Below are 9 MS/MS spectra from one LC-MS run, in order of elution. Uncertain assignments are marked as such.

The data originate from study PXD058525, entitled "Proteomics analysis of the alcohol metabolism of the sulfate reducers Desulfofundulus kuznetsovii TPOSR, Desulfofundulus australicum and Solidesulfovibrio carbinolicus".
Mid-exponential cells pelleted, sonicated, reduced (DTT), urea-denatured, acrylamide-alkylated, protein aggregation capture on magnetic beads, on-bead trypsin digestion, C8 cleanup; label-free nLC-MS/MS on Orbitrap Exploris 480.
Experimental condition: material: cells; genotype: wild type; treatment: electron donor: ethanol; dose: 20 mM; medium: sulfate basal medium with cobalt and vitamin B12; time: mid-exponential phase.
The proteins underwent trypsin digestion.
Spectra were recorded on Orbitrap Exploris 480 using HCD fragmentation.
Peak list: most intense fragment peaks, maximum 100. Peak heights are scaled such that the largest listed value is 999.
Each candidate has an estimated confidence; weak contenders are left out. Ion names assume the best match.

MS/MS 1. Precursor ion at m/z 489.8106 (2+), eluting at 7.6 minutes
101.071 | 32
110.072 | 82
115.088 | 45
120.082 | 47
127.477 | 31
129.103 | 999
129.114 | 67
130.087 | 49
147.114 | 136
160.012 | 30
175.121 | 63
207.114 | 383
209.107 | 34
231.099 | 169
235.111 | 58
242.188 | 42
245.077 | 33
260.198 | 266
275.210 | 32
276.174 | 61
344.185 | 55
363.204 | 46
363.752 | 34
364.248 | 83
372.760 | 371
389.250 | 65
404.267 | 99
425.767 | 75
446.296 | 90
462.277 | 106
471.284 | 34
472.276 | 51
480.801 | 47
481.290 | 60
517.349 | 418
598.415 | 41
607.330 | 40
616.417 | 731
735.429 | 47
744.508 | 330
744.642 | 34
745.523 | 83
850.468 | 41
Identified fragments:
ion	m/z
y1 +K	147.11
y3 +TR	404.27
y4 +I	517.35
y5 +V	616.42
y6 +K	744.51
y6++	372.76
y7++ +F	446.30
b2 +SF	235.11
b3 +K	363.20
b4 +V	462.28
y1-H2O	129.10
y1-NH3	130.09
y5-H2O	598.42
y6-H2O++	363.75
y6-NH3++	364.25
a2	207.11
prec-H2O++	480.80
prec-NH3++	481.29
internal FK	276.17
imm(F)	120.08
imm(R)	129.11
Rank 1: SFKVITRK (99%)

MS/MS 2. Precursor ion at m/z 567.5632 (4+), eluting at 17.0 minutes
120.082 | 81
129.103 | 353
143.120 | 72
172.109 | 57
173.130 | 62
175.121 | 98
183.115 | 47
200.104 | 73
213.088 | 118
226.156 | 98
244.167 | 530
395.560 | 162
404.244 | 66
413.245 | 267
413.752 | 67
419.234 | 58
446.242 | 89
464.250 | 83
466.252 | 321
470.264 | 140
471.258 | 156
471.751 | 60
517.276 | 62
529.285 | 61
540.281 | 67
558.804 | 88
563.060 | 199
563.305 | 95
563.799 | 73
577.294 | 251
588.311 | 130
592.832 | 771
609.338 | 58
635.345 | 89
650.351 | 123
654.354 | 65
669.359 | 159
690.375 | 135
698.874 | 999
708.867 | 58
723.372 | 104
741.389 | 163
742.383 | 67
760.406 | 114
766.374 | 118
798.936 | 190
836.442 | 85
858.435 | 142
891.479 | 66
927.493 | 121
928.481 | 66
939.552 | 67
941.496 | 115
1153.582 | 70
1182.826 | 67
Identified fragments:
ion	m/z
y2 +PK	244.17
y4 +PE	470.26
y10++	592.83
y10+++	395.56
y11++ +D	650.35
y12++ +P	698.87
y12+++	466.25
y14++ +SI	798.94
b2 +QA	200.10
y1-H2O	129.10
y2-H2O	226.16
b5-H2O	540.28
b6-NH3	654.35
b7-NH3	741.39
a2	172.11
prec-H2O++++	563.06
prec-NH3++++	563.31
internal PD	213.09
Rank 1: QATEKLSIPDPVRQPHPEPK (90%)

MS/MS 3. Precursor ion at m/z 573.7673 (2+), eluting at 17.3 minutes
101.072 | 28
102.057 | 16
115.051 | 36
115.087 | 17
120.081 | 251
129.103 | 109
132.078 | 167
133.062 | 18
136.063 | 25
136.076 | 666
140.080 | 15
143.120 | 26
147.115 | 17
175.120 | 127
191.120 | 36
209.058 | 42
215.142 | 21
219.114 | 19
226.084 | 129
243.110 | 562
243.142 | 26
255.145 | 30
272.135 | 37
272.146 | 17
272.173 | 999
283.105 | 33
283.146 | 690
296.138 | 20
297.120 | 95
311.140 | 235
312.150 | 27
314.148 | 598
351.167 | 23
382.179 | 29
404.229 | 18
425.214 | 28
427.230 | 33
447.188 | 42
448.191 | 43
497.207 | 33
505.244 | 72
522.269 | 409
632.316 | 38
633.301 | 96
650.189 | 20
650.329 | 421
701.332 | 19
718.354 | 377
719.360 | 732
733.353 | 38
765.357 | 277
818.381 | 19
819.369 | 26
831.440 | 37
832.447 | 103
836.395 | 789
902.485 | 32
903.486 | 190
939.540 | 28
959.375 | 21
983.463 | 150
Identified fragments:
ion	m/z
y1 +R	175.12
y3 +SY	425.21
y4 +P	522.27
y5 +Q	650.33
y6 +D	765.36
y7 +A	836.40
y8 +F	983.46
b2 +YF	311.14
b3 +A	382.18
b4 +D	497.21
y4-NH3	505.24
y5-H2O	632.32
y5-NH3	633.30
y7-H2O	818.38
y7-NH3	819.37
a2	283.15
internal FA-CO	191.12
internal FA	219.11
imm(Q)	101.07
imm(F)	120.08
imm(Y)	136.08
Rank 1: YFADQPSYR (99%)
Likely also present: NQAIPAYDPR [z=2] - b2 243.11, y2 272.17, b3 314.15, b4 427.23, y6 718.35, y7 831.44

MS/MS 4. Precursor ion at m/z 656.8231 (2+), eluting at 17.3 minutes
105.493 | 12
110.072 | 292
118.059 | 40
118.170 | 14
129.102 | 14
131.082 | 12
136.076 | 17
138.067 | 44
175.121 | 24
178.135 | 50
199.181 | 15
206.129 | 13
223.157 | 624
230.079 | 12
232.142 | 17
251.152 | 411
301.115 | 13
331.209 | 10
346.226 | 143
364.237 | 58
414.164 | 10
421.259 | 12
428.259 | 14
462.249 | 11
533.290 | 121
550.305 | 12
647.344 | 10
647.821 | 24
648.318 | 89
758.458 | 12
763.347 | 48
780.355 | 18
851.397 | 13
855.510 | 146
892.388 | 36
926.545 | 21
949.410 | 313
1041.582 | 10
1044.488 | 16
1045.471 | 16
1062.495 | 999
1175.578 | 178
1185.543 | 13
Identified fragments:
ion	m/z
y1 +R	175.12
y2 +G	232.14
y3 +V	331.21
y4 +M	462.25
y5 +A	533.29
y6 +D	648.32
y7 +D	763.35
y8 +E	892.39
y9 +G	949.41
y10 +L	1062.50
y11 +I	1175.58
b2 +HI	251.15
b3 +L	364.24
b4 +G	421.26
b5 +E	550.31
b7 +DD	780.36
b8 +A	851.40
y10-H2O	1044.49
y10-NH3	1045.47
b3-H2O	346.23
a2	223.16
prec-H2O++	647.82
imm(H)	110.07
Rank 1: HILGEDDAMVGR (99%)
Likely also present: SANDAPTGAILQR [z=2] - y7 758.46, y8 855.51, y9 926.55, y10 1041.58

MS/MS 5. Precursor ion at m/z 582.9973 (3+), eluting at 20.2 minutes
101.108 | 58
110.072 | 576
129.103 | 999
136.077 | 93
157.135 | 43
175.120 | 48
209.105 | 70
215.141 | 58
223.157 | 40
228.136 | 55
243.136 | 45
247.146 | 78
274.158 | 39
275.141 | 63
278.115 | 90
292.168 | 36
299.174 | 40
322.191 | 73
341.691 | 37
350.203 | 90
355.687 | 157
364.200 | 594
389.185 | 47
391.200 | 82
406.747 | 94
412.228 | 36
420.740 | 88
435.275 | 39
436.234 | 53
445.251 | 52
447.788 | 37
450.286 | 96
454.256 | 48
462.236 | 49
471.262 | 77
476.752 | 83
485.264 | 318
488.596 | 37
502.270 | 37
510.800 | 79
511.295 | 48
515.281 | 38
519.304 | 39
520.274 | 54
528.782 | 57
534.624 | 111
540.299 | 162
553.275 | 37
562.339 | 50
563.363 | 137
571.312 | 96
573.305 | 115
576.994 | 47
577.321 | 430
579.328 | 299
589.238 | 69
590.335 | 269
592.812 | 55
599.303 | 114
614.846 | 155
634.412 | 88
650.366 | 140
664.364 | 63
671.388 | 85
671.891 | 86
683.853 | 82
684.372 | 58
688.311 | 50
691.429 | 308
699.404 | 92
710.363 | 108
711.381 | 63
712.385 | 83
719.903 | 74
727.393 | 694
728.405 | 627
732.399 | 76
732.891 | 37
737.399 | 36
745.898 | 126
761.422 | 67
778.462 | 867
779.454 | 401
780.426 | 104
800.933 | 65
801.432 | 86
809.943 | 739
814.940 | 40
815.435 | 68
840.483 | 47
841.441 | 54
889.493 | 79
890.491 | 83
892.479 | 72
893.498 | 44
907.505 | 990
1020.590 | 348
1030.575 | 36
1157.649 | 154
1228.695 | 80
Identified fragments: none
Rank 1: not identified

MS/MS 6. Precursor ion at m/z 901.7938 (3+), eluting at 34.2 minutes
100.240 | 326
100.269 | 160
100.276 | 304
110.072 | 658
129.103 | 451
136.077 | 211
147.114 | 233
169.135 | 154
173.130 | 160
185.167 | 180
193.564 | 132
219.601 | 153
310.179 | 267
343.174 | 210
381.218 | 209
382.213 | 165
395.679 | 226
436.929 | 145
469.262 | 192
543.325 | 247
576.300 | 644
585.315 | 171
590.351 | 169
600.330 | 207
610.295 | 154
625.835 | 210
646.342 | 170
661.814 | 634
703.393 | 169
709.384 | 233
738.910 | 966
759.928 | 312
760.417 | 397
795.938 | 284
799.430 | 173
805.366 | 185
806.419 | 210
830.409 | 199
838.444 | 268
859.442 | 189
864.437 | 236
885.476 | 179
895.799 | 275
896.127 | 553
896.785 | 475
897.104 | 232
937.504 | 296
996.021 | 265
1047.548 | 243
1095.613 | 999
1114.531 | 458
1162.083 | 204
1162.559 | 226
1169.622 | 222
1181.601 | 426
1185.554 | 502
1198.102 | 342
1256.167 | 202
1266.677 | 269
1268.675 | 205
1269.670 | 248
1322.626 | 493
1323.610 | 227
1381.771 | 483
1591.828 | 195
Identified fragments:
ion	m/z
y1 +K	147.11
y2 +Y	310.18
y3 +A	381.22
y5 +ND	610.30
y10	1114.53
y11 +A	1185.55
y12 +H	1322.63
y12++	661.81
b3 +EGR	343.17
b8	838.44
b9 +V	937.50
b9++	469.26
b11 +MT	1169.62
b11++	585.32
b12 +V	1268.68
b13 +L	1381.77
b14++ +H	759.93
b20++	1047.55
b22++ +ND	1162.08
y1-H2O	129.10
b11-H2O++	576.30
b12-H2O++	625.84
prec-H2O+++	895.80
prec-NH3+++	896.13
imm(H)	110.07
imm(Y)	136.08
b12 M+1	1269.67
Rank 1: EGRPAVEVVMTVLHAGGKFDNDAYK (90%)

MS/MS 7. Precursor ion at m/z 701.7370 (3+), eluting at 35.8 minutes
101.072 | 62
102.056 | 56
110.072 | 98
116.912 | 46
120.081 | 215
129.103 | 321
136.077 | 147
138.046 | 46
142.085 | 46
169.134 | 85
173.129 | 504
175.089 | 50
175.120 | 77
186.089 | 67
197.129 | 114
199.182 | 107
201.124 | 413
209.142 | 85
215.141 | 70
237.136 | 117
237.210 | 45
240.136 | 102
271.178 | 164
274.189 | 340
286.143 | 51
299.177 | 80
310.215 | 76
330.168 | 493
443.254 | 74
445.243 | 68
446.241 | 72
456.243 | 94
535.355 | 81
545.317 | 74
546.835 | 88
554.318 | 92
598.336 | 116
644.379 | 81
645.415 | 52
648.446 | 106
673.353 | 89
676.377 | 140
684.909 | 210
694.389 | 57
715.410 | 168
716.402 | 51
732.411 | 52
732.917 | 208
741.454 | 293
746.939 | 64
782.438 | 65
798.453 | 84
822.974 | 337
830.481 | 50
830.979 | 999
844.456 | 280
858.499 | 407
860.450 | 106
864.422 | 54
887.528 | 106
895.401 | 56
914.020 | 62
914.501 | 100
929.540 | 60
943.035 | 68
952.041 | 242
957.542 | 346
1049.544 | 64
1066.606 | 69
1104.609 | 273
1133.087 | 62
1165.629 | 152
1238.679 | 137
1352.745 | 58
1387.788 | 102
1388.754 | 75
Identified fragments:
ion	m/z
y1 +R	175.12
y2 +V	274.19
y7	830.48
y8 +V	929.54
y9 +H	1066.61
y12++ +IGD	676.38
y13++ +I	732.92
y15++ +PV	830.98
y16++ +I	887.53
y17++ +E	952.04
b2 +TV	201.12
b3 +E	330.17
b4 +I	443.25
y17-H2O++	943.04
a2	173.13
internal IGD	286.14
internal IPV	310.22
imm(E)	102.06
imm(H)	110.07
Rank 1: TVEIPVIIGDHVEKALDVR (99%)

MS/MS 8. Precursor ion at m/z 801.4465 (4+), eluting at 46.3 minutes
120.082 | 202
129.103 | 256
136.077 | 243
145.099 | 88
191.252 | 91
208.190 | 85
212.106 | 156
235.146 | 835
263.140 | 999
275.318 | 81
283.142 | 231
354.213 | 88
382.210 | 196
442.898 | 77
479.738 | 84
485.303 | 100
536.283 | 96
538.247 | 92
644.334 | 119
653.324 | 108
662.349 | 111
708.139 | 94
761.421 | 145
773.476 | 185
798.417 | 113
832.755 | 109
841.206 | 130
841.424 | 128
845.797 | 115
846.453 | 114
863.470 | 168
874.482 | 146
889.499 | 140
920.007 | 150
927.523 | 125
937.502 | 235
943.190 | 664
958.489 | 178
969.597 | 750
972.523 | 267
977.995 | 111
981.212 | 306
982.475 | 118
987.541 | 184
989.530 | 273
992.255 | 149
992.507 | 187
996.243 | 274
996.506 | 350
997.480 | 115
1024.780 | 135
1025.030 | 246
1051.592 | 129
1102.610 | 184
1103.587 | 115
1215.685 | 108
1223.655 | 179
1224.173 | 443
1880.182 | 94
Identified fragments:
ion	m/z
y6	662.35
y7 +V	761.42
y8 +L	874.48
y9 +D	989.53
y10 +L	1102.61
y11 +L	1215.69
y17++	987.54
y18++ +K	1051.59
y22++	1223.66
y26+++	943.19
b2 +YV	263.14
y6-H2O	644.33
a2	235.15
internal PNA	283.14
internal PNAV	382.21
imm(F)	120.08
imm(Y)	136.08
Rank 1: YVIPNAVGSLSKPFEQKELLDLVRETIGS (90%)

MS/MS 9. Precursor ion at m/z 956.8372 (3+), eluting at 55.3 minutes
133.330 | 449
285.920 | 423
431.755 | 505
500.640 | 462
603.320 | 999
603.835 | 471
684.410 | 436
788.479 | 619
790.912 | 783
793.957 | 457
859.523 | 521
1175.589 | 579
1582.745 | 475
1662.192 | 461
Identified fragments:
ion	m/z
y10	1175.59
b7++	431.76
b10++ +IDD	603.32
b13++ +LFD	790.91
Rank 1: QVRDLLHIDDLFDLLDMQLADLEK (60%)